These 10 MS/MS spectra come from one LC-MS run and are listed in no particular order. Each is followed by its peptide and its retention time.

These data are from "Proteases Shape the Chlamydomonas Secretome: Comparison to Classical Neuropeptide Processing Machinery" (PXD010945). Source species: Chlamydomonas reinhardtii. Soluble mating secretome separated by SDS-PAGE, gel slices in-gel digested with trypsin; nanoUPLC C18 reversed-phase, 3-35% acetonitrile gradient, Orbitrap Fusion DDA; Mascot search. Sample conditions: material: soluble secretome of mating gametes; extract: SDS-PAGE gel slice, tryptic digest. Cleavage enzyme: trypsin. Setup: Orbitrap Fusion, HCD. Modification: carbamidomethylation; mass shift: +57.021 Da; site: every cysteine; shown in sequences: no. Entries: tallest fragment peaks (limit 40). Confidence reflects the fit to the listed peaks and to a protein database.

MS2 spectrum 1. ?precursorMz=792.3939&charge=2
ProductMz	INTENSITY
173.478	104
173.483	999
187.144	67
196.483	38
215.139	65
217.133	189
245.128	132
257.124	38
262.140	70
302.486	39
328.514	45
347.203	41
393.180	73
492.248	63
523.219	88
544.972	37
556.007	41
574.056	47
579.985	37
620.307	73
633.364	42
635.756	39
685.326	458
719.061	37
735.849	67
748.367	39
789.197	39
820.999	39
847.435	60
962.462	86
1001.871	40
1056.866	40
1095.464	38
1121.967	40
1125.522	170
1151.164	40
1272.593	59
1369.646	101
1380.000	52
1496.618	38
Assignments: {"187.14": "a2", "215.14": "b2", "262.14": "y2", "393.18": "y3", "492.25": "y4", "523.22": "internal PFYD", "620.31": "y5", "685.33": "y11 2+", "735.85": "y12 2+", "748.37": "y6", "847.44": "y7", "962.46": "y8", "1125.52": "y9", "1272.59": "y10", "1369.65": "y11"}
Potential peptides:
1. ITPFYDVQQVMDK | 0.99
Retention time: 100.9 min

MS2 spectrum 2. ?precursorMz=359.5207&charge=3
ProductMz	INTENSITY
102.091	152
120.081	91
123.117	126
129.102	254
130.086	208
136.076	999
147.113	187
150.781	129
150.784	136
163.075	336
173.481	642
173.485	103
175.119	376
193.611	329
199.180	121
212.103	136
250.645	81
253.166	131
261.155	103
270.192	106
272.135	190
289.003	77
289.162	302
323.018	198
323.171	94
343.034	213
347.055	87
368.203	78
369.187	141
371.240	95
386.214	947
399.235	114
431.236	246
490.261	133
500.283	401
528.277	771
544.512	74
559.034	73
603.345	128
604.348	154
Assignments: {"136.08": "imm Y", "175.12": "y1", "193.61": "y3 2+", "212.10": "internal PN", "253.17": "b2-NH3", "270.19": "b2", "272.14": "y2-NH3", "289.16": "y2", "368.20": "y3-H2O", "369.19": "y3-NH3", "371.24": "a3", "386.21": "y3", "399.24": "b3", "500.28": "a4", "528.28": "b4"}
Potential peptides:
1. LREEYPNR | 0.99
Retention time: 23.0 min

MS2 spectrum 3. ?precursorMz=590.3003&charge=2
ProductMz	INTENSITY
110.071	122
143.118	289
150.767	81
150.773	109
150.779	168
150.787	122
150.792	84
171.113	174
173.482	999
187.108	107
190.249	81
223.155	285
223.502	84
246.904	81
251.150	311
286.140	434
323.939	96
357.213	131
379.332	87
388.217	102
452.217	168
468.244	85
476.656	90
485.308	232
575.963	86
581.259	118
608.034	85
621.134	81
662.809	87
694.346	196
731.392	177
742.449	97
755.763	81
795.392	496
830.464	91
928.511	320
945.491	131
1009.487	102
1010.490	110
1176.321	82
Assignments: {"143.12": "a2", "171.11": "b2", "286.14": "b3", "388.22": "y4-CH4SO", "452.22": "y4", "468.24": "b5-H2O", "581.26": "y5", "694.35": "y6", "731.39": "y7-CH4SO", "795.39": "y7", "830.46": "y8-CH4SO", "945.49": "y9-CH4SO", "1009.49": "y9", "1010.49": "y9 isotope"}
Potential peptides:
1. VADVTLESAM(ox)K | 0.99
Retention time: 45.2 min

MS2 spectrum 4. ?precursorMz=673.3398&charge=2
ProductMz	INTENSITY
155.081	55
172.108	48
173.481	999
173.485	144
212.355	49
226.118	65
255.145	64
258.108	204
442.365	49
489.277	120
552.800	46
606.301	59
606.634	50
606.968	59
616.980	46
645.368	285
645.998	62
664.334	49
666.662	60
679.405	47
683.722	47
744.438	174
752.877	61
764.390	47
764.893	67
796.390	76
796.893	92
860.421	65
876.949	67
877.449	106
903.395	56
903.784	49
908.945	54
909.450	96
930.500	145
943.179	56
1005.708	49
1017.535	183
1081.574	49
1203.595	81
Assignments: {"258.11": "b3", "489.28": "y5", "645.37": "y7", "664.33": "parent-H2O 2+", "744.44": "y8", "930.50": "y10", "1017.54": "y11", "1203.60": "y13"}
Potential peptides:
1. AADASGEVGVLSGGR | 0.99
Retention time: 54.3 min

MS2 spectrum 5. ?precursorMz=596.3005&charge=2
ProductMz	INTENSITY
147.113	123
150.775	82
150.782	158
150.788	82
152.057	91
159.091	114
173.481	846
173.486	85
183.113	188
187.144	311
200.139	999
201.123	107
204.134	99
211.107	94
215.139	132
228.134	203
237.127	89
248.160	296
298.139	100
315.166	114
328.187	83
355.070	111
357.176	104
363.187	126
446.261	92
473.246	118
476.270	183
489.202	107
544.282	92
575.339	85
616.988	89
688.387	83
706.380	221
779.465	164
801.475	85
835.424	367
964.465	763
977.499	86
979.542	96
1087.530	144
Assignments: {"147.11": "y1", "200.14": "a2", "211.11": "b2-NH3", "228.13": "b2", "248.16": "y2", "328.19": "internal VLD", "357.18": "b3", "363.19": "y3", "476.27": "y4", "489.20": "internal EEMV", "575.34": "y5", "706.38": "y6", "835.42": "y7", "964.47": "y8"}
Potential peptides:
1. NLEEMVLDTK | 0.99
Retention time: 86.7 min

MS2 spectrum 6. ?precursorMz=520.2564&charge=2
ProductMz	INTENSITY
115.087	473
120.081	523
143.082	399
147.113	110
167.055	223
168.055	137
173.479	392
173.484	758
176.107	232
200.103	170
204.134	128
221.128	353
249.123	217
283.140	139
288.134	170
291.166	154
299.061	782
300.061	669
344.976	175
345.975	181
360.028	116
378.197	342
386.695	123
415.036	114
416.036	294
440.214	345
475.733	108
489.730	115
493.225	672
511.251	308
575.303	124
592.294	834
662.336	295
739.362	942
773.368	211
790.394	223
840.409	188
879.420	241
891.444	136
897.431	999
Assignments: {"115.09": "a2", "120.08": "imm F", "143.08": "b2", "147.11": "y1", "200.10": "b3", "204.13": "y2", "221.13": "internal TF-CO", "249.12": "internal TF", "283.14": "b4-H2O", "288.13": "y6-NH3 2+", "291.17": "y3", "378.20": "y4", "440.21": "y9-H2O 2+", "475.73": "y10-H2O 2+", "493.23": "y5", "511.25": "parent-H2O 2+", "592.29": "y6", "739.36": "y7", "840.41": "y8", "879.42": "y9-H2O", "897.43": "y9"}
Potential peptides:
1. AAGTFVDSSGK | 0.99
Retention time: 30.6 min

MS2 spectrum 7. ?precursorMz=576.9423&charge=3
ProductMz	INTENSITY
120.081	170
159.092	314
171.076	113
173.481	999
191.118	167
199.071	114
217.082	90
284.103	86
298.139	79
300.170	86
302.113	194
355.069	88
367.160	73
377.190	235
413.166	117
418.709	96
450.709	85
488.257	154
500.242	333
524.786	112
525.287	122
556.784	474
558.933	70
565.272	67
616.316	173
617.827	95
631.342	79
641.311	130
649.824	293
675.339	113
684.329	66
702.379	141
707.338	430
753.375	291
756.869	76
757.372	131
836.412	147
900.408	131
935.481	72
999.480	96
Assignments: {"159.09": "imm W", "199.07": "b2-H2O", "217.08": "b2", "298.14": "b3-H2O", "300.17": "internal WL", "302.11": "internal DW", "377.19": "y6 2+", "413.17": "b4-H2O", "418.71": "y7-CH4SO 2+", "450.71": "y7 2+", "488.26": "y4", "500.24": "y8 2+", "524.79": "y9-CH4SO 2+", "525.29": "y9-CH4SO 2+ isotope", "556.78": "y9 2+", "616.32": "y5", "617.83": "y10-CH4SO 2+", "641.31": "y10-NH3 2+", "649.82": "y10 2+", "675.34": "y11-CH4SO 2+", "707.34": "y11 2+", "753.38": "y6", "756.87": "y12 2+", "757.37": "y12 2+ isotope", "836.41": "y7-CH4SO", "900.41": "y7", "935.48": "y8-CH4SO", "999.48": "y8"}
Potential peptides:
1. ESVDWLVM(ox)HQANQR | 0.99
Retention time: 67.6 min

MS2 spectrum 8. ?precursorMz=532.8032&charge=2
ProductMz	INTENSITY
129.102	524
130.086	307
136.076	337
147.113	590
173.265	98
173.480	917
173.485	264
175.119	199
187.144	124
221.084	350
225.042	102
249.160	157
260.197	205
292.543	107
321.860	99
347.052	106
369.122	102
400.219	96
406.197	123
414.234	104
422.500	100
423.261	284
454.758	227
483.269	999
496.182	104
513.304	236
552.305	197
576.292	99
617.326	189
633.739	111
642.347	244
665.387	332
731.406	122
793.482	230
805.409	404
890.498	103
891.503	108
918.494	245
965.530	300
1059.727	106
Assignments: {"129.10": "a2", "130.09": "y1-NH3", "136.08": "imm Y", "147.11": "y1", "260.20": "y2", "400.22": "b4", "406.20": "internal IEY", "414.23": "internal GDKI", "423.26": "y3", "454.76": "y7 2+", "483.27": "y8 2+", "513.30": "b5", "552.31": "y4", "642.35": "b6", "665.39": "y5", "793.48": "y6", "805.41": "b7", "890.50": "y7-H2O", "891.50": "y7-H2O isotope", "918.49": "b8", "965.53": "y8"}
Potential peptides:
1. VGDKIEYIK | 0.99
Retention time: 43.8 min

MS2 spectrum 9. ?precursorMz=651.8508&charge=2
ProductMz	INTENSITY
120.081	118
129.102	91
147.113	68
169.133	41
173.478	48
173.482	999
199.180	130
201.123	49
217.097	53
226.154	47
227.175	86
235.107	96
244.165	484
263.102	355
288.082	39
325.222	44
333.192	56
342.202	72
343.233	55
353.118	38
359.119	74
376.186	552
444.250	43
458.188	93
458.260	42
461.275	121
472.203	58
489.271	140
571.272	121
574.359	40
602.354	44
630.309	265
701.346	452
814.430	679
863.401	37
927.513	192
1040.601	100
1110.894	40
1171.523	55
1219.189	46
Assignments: {"120.08": "imm F", "129.10": "y1-H2O", "147.11": "y1", "199.18": "internal LI-CO", "226.15": "y2-H2O", "227.18": "internal LI", "235.11": "a2", "244.17": "y2", "263.10": "b2", "288.08": "internal GDD", "325.22": "y3-H2O", "342.20": "internal DLI", "343.23": "y3", "359.12": "internal AGDD", "376.19": "b3", "458.26": "y4", "461.28": "a4", "489.27": "b4", "574.36": "a5", "602.35": "b5", "630.31": "y6", "701.35": "y7", "814.43": "y8", "927.51": "y9", "1040.60": "y10"}
Potential peptides:
1. FDLILAGDDVPK | 0.99
Retention time: 99.7 min

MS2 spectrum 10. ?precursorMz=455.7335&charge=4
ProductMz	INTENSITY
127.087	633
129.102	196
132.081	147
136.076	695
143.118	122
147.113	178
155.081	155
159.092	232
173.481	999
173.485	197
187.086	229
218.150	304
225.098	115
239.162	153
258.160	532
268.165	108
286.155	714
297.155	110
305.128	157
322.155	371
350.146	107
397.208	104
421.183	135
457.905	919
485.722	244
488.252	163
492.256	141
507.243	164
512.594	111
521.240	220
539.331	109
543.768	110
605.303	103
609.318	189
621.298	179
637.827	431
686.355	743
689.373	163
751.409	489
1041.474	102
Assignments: {"127.09": "internal PG-CO", "129.10": "y1-H2O", "136.08": "imm Y", "147.11": "y1", "155.08": "internal PG", "159.09": "imm W", "218.15": "y2", "225.10": "internal SH", "258.16": "a2", "268.17": "internal PGL", "286.16": "b2", "350.15": "internal HPD", "397.21": "internal PGLE", "421.18": "internal PDHA", "457.91": "y13 3+", "488.25": "y9 2+", "539.33": "y5", "543.77": "y10-H2O 2+", "605.30": "internal PDHAIA", "609.32": "y11 2+", "621.30": "internal PGLESH", "637.83": "y12 2+", "686.36": "y13 2+", "751.41": "y7"}
Potential peptides:
1. VWYPGLESHPDHAIAK | 0.99
Retention time: 66.0 min